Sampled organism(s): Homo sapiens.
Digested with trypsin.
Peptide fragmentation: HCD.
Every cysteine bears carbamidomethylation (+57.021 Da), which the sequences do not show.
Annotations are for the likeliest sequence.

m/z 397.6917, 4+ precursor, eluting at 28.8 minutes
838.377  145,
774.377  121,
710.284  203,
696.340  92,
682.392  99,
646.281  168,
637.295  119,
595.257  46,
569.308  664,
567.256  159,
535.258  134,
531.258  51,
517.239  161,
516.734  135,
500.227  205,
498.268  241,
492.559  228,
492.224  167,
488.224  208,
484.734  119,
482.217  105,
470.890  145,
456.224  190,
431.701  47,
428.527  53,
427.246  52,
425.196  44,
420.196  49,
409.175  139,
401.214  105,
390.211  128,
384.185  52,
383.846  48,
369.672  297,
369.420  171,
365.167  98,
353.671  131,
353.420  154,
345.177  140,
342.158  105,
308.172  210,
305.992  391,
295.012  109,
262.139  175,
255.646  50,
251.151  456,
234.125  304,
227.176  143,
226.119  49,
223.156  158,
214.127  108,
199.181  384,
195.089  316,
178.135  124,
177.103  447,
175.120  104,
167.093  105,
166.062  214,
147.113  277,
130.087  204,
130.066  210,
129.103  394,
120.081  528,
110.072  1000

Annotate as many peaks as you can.
y1 +K	147.11
y2 +D	262.14
y3 +M(ox)	409.18
y4 +W	595.26
y5 +D	710.28
y6 +K	838.38
y7++ +H	488.22
y8++ +G	516.73
y9++ +T	567.26
y12+++ +HGF	492.22
y12++++	369.42
b2 +LH	251.15
b3 +G	308.17
y1-H2O	129.10
y1-NH3	130.09
y3-CH4SO	345.18
y4-CH4SO	531.26
y5-CH4SO	646.28
y6-CH4SO	774.38
y7-CH4SO++	456.22
y8-CH4SO++	484.73
y9-CH4SO++	535.26
a2	223.16
HGF internal	342.16
immonium H	110.07
immonium F	120.08
y12++++ 13C	369.67
y12+++ 13C	492.56
y8++ 13C	517.24

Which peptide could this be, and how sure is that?
LHGFTGHKDWM(ox)DK
Confidence: 0.99
Alternative assignments: none in contention